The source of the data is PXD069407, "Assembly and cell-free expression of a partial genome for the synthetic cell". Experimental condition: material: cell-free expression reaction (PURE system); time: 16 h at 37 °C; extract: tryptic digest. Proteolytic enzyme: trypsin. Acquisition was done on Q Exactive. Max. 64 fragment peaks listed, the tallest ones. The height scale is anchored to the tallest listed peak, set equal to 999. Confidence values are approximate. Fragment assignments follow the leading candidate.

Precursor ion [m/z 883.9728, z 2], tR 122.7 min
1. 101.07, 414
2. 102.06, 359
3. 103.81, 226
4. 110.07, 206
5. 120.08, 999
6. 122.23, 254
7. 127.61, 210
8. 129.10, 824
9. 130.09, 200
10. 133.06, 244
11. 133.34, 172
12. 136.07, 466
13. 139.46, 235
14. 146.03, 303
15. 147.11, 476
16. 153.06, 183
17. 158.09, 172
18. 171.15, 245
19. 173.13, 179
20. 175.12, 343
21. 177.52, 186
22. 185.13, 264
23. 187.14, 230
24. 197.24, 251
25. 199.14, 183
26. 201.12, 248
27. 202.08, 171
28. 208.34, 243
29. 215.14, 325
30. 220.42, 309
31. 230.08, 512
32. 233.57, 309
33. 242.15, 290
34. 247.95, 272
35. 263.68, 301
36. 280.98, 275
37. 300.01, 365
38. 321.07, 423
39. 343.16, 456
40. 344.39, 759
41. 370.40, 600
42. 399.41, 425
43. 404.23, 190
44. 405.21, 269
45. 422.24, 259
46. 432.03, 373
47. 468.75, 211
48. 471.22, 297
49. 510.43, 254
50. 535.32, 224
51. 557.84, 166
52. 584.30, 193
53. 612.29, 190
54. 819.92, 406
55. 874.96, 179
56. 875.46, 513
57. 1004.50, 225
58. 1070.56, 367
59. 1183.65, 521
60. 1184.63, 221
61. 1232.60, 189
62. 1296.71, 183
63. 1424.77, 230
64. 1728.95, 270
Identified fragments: {"147.11": "y1", "422.24": "y3", "535.32": "y4", "1070.56": "y9", "1183.65": "y10", "1296.71": "y11", "1424.77": "y12", "230.08": "b2", "343.16": "b3", "471.22": "b4", "584.30": "b5", "1232.60": "b11", "129.10": "y1-H2O", "130.09": "y1-NH3", "404.23": "y3-H2O", "405.21": "y3-NH3", "202.08": "a2", "874.96": "prec-H2O 2+", "875.46": "prec-NH3 2+", "101.07": "imm Q", "120.08": "imm F"}
Candidate: NDIQIIAEALLIQFK with a calcium ion in place of two protons (+37.947 Da); the site is not settled
Probability: 0.90
Measured neutral mass: 1765.931 Da